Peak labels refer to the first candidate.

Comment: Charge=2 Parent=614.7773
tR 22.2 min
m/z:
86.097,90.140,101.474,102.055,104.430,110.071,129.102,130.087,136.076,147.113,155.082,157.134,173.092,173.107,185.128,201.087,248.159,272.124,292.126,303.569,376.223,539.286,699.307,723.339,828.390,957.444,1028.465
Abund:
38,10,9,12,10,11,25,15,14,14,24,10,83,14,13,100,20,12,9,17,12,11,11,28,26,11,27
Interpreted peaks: 102.055: imm(E), 129.102: y1-H2O, 130.087: y1-NH3, 136.076: imm(Y), 147.113: y1, 173.092: a2, 201.087: b2, 248.159: y2, 272.124: b3, 376.223: y3, 539.286: y4, 828.390: y6, 957.444: y7, 1028.465: y8
Interpretation: AEAEAW[Dioxidation]YQTK (0.90)
Chemical formula: C54H77N13O20 | Calculated mass: 1227.5408 Da | Cleavages seen: 7 of 9 | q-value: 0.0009 | Precursor neutral mass: 1227.540 Da

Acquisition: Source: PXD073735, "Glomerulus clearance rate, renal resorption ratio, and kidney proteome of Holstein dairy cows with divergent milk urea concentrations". Sample source (organism): Bos taurus. Recorded for this sample: strain: German Holstein; material: kidney cortex and medulla; medium: total mixed ration, 15% crude protein. The protein sample was treated with trypsin for digestion. Acquisition instrument: Q Exactive HF.